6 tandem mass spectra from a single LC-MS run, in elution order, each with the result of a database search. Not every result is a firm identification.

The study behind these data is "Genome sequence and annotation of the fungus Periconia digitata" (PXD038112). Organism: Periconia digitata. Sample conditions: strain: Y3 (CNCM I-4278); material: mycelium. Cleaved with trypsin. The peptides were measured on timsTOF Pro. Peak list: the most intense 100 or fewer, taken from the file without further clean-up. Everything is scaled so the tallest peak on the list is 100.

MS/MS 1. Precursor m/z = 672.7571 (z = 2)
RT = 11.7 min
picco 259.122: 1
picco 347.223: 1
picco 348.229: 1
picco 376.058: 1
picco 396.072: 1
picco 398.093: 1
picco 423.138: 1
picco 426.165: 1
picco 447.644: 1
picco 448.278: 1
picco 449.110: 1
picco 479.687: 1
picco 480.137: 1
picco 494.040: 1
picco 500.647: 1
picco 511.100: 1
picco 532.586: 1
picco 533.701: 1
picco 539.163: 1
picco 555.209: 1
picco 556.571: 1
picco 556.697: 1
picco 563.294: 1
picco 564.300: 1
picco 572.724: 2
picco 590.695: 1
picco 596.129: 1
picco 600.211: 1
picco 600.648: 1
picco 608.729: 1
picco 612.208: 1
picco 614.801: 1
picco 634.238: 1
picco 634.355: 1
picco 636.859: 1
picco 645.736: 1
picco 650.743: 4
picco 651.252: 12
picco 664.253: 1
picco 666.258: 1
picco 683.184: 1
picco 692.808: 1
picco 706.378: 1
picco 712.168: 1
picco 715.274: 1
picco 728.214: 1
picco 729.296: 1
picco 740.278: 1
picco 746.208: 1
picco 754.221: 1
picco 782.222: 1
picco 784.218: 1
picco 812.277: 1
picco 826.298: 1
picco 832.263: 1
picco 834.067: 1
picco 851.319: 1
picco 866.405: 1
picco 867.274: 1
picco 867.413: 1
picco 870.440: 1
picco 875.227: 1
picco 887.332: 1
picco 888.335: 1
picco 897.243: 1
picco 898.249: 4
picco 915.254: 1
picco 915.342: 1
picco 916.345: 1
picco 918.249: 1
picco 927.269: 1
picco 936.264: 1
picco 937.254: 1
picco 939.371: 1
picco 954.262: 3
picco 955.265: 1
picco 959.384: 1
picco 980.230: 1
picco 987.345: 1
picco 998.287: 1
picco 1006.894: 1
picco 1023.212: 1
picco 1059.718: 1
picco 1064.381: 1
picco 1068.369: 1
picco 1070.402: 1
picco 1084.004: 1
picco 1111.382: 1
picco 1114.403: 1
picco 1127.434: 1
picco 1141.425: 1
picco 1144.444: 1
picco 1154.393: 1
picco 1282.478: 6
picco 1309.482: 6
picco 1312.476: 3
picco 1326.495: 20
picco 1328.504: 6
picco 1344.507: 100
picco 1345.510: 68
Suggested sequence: AEGEAEAADTISK plus an iron(III) ion in place of three protons (+52.911 Da), site not determined (40%)
Measured neutral mass: 1343.500 Da
Identified fragments: y(3) (347.223), y(3) M+1 (348.229), y(4) (448.278), y(9)^2 (479.687), y(5) (563.294), y(5) M+1 (564.300), y(11)^2 (572.724), parent-NH3^2 (664.253), a(8) (754.221), b(8) (782.222), y(8) (887.332), y(8) M+1 (888.335), b(9) (897.243), b(10) (998.287), y(10)-NH3 (1070.402), b(11) (1111.382), y(11) (1144.444), parent (1344.507), parent M+1 (1345.510)

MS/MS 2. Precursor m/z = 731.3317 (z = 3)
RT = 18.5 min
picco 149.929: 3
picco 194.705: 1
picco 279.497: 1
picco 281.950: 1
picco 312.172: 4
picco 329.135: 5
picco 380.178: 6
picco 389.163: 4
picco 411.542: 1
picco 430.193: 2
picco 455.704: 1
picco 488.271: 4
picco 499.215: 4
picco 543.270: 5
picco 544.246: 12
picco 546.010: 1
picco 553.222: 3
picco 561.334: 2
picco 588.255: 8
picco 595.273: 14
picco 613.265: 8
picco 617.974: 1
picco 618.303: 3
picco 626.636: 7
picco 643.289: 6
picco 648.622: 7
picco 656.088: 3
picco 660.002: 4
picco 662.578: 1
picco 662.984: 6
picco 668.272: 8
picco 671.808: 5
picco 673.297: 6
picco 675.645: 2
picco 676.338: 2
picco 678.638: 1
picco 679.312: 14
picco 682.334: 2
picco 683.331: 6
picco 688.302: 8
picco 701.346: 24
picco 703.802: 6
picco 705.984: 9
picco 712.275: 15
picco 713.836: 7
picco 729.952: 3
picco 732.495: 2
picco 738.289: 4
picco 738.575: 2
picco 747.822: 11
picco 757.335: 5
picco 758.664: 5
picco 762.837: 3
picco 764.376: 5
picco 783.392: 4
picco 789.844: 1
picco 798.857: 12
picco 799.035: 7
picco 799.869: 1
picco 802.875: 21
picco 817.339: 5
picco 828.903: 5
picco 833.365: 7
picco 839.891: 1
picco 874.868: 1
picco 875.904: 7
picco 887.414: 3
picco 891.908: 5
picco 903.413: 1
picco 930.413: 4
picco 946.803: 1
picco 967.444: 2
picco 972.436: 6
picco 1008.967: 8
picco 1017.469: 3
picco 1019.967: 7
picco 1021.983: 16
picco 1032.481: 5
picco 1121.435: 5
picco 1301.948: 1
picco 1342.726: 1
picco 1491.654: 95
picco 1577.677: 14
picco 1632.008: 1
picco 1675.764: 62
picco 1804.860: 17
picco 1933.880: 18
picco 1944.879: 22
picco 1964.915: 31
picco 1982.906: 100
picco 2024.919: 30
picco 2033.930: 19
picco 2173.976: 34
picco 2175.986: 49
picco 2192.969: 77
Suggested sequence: SATEQALPQGQDHSHQVEVM (90%)
Mods: none
Chemical formula: C90H142N28O34S
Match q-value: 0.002
Measured neutral mass: 2190.973 Da
Identified fragments: b(4) (389.163), internal ATEQ (430.193), b(5)-H2O (499.215), b(6) (588.255), b(13)-H2O^2 (673.297), b(7)-H2O (683.331), b(7) (701.346), y(14)^2 (802.875), b(18)^2 (972.436), y(18)-NH3^2 (1008.967), y(18)^2 (1017.469), b(19)^2 (1021.983), y(13) (1491.654), y(15) (1675.764), b(19)-H2O (2024.919), y(18) (2033.930)

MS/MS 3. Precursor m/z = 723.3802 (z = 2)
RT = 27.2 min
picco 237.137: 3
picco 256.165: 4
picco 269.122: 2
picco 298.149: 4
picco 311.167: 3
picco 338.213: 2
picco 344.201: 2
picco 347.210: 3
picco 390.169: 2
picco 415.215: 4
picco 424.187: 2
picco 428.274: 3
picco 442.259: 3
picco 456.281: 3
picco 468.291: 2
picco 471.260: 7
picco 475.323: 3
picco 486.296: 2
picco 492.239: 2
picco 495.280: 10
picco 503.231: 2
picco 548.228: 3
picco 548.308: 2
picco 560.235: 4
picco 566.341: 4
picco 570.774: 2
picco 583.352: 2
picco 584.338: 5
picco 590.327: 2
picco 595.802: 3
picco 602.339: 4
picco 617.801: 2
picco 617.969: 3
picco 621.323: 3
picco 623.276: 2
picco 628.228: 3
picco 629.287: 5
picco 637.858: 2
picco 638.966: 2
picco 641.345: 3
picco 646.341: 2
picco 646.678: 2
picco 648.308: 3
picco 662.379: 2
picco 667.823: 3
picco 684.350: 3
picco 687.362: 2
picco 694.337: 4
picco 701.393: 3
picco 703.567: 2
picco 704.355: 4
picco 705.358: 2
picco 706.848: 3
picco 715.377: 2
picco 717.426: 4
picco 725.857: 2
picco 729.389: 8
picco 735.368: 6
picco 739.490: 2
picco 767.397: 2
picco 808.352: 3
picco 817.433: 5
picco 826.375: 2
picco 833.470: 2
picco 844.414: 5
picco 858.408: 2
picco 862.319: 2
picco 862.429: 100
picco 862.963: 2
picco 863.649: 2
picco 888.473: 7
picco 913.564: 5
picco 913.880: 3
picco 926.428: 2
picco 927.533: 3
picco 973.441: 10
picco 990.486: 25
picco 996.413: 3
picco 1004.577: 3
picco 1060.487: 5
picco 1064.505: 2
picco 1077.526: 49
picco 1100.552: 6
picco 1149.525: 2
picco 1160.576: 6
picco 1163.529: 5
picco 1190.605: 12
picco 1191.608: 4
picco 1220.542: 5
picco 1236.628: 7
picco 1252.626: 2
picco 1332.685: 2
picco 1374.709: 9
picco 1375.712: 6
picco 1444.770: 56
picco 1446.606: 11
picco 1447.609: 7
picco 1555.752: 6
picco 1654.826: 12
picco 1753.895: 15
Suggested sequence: AAIISQPADTMLSK (90%)
Mods: none
Chemical formula: C62H108N16O21S
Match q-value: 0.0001
Measured neutral mass: 1444.746 Da
Identified fragments: b(3) (256.165), b(5) (456.281), b(6) (584.338), y(11)^2 (595.802), y(6) (694.337), y(8)-H2O (844.414), y(8) (862.429), y(9) (990.486), y(10)-NH3 (1060.487), y(10) (1077.526), y(11) (1190.605), y(11) M+1 (1191.608), y(13) (1374.709), y(13) M+1 (1375.712)

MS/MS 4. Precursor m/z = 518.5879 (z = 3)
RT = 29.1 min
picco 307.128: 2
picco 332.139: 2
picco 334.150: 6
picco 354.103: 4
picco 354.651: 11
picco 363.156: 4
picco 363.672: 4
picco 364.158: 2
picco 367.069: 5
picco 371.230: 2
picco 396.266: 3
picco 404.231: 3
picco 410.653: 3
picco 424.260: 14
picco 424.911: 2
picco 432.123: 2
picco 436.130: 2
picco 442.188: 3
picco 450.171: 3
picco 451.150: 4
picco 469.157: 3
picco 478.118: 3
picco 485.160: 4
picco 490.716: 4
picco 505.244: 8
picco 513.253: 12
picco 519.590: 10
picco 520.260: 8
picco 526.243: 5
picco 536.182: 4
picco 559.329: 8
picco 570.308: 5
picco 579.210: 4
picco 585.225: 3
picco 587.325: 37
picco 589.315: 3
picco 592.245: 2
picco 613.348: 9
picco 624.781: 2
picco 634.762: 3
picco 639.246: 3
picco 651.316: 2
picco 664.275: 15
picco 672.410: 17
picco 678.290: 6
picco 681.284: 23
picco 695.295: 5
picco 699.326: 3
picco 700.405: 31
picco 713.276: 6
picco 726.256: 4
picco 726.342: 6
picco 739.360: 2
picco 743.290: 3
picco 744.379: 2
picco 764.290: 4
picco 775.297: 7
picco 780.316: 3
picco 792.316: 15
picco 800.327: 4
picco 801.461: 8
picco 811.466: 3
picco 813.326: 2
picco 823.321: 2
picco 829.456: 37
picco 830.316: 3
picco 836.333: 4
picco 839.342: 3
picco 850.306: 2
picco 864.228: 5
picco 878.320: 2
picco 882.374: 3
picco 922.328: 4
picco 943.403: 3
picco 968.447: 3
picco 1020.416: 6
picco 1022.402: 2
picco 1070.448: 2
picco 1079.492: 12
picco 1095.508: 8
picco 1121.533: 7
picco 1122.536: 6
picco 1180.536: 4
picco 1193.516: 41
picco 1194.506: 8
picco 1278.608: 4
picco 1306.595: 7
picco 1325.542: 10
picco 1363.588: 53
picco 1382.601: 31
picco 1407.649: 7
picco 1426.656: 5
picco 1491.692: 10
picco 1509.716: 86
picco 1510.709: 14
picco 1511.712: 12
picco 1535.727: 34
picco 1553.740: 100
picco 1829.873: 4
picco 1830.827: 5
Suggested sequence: RPGLYLEPVDLTK with an iron(III) ion in place of three protons (+52.911 Da); the site is not settled (90%)
Measured neutral mass: 1552.742 Da
Identified fragments: b(4) (424.260), a(5) (559.329), b(5)-NH3 (570.308), b(5) (587.325), y(12)^2 (699.326), b(6) (700.405), y(7)-H2O (836.333), b(7) (882.374), b(10) (1193.516), b(11) (1306.595), b(12) (1407.649), parent (1553.740)

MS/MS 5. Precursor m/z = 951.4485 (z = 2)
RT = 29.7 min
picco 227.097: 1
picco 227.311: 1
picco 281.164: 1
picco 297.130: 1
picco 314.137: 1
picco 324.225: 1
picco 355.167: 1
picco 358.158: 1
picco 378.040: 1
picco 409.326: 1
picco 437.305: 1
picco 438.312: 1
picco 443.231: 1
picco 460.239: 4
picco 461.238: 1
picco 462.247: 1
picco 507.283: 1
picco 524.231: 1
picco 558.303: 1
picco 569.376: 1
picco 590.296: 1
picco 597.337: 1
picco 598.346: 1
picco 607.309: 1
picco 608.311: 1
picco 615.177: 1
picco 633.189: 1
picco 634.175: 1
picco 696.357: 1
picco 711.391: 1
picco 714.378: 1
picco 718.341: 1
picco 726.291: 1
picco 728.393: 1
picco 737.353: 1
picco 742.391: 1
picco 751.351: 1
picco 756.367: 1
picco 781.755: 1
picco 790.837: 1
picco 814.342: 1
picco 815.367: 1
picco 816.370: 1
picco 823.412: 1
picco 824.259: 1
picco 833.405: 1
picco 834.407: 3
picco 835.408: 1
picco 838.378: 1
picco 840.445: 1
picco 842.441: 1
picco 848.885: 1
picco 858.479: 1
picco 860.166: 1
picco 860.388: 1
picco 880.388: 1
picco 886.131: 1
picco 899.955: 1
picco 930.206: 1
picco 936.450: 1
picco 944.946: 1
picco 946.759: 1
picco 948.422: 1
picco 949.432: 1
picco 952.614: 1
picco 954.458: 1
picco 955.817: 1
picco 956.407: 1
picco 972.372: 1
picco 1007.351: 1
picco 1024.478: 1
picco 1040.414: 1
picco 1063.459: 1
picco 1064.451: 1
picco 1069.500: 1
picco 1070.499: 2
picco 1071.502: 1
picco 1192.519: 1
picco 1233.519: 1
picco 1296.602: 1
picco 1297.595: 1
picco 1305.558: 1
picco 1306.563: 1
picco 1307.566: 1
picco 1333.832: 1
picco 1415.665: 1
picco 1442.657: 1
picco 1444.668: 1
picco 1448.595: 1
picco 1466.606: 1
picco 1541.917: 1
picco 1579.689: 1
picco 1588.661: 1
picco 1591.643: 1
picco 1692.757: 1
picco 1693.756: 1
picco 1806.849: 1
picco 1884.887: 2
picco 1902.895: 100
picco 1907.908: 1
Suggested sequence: PIIIC[Carbamidomethyl]NQDDPEFPTDK (60%)
Measured neutral mass: 1900.882 Da
Identified fragments: b(3) (324.225), b(4) (437.305), y(4) (460.239), y(4) M+1 (461.238), b(5) (597.337), y(5) (607.309), y(5) M+1 (608.311), b(6) (711.391), y(6)-H2O (718.341), y(7) (833.405), b(8)-H2O (936.450), y(8) (948.422), b(8) (954.458), y(9) (1063.459), b(9) (1069.500), y(11) (1305.558), b(12) (1442.657)

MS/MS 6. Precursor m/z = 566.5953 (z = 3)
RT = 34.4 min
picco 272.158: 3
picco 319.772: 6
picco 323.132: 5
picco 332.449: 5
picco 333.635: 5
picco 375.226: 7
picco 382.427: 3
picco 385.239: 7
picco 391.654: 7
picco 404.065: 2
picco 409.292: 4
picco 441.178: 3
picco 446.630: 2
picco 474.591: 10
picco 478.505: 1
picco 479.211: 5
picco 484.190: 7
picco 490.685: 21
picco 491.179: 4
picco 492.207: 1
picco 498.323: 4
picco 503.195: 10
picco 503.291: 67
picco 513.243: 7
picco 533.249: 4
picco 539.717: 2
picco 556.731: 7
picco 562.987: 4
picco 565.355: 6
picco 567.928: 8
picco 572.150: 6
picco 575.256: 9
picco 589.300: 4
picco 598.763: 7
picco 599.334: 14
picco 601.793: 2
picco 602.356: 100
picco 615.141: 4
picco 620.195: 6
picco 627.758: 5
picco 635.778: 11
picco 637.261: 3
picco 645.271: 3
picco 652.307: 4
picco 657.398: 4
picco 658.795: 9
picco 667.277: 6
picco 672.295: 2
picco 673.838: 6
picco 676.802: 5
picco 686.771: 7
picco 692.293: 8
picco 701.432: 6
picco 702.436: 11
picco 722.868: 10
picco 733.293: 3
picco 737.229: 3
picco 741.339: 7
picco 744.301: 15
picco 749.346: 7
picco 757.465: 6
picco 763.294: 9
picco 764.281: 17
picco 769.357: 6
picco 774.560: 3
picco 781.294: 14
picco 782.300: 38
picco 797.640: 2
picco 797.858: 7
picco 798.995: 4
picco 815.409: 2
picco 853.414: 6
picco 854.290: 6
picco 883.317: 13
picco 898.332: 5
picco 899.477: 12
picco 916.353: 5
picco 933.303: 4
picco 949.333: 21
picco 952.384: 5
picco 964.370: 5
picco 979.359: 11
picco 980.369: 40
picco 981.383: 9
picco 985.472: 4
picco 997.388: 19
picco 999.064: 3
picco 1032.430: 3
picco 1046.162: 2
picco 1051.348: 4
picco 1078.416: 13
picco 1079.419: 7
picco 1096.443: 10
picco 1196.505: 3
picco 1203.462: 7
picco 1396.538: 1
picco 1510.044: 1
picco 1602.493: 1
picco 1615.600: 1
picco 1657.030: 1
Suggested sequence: LSALLDDESVVTNLR with an iron(III) ion in place of three protons (+52.911 Da) (unlocalised) (90%)
Measured neutral mass: 1696.764 Da
Identified fragments: b(3) (272.158), b(4) (385.239), b(5) (498.323), y(4) (503.291), y(5) (602.356), y(6) (701.432), y(13)^2 (749.346), b(7)-H2O (763.294), b(7) (781.294), y(8)-H2O (899.477), b(9)-H2O (979.359), b(9) (997.388), b(10)-H2O (1078.416), b(10)-H2O M+1 (1079.419), b(10) (1096.443)